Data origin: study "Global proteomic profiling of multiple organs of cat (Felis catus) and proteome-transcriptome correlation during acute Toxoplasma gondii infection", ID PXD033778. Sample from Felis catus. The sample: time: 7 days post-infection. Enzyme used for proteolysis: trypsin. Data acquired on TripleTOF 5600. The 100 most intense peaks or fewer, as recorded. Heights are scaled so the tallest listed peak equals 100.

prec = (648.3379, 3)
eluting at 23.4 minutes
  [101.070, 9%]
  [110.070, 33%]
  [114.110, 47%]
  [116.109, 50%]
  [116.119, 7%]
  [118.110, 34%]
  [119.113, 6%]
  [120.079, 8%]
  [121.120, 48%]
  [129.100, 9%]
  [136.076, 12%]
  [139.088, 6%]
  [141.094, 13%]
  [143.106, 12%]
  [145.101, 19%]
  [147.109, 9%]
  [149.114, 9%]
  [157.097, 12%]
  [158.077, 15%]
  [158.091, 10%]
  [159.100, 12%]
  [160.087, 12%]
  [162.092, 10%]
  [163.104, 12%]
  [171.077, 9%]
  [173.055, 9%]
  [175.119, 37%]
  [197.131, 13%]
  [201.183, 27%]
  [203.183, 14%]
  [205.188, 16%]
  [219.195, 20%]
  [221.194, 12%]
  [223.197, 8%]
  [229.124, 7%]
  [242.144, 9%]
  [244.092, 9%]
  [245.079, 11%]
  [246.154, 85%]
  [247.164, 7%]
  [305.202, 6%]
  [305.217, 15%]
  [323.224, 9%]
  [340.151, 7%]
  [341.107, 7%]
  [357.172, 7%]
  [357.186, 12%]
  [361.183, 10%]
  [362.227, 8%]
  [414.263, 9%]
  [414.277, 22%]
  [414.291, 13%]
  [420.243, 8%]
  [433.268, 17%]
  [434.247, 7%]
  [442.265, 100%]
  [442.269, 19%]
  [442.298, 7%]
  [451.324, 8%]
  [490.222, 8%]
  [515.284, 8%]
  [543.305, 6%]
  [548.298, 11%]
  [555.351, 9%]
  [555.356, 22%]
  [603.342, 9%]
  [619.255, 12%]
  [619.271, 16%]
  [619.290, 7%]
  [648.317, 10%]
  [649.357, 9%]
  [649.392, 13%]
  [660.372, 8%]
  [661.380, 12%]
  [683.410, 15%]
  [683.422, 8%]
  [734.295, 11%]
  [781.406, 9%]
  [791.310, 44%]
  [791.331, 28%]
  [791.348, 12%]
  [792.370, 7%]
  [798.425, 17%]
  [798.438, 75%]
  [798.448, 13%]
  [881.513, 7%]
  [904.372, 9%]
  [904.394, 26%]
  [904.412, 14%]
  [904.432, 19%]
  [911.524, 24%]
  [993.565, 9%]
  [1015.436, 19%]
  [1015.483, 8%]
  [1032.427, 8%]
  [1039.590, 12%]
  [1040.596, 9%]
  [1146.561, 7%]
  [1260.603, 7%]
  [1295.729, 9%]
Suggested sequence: [iTRAQ8plex]-HLQDLQIGDEEDAR [high]
PTMs: an iTRAQ 8-plex tag on the N-terminus
Precursor mass error: +11.3 ppm
Intensity explained: 45%
Cleavages seen: 13 of 13
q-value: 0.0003
Protein: Bms1-type G domain-containing protein (BMS1, A0ABI7WGI4)
Species: Felis catus
Residues whose order the peaks leave open: none
What each peak is:
m/z 246.15: y2
m/z 798.44: b4
m/z 116.11: reporter
m/z 121.12: reporter
m/z 114.11: reporter
m/z 791.31: y7
m/z 175.12: y1
m/z 118.11: reporter
m/z 110.07: imm H
m/z 904.39: y8
m/z 911.52: b5
m/z 414.28: a1
m/z 555.36: b2
m/z 442.27: b1
m/z 1015.44: y9-NH3
m/z 619.27: y5
m/z 683.41: b3
m/z 1039.59: b6
m/z 734.30: y6
m/z 158.09: y1-NH3
m/z 361.18: y3
m/z 1040.60: b6 iso1
m/z 101.07: imm Q
m/z 781.41: b4-NH3
m/z 490.22: y4
m/z 116.12: reporter
m/z 119.11: reporter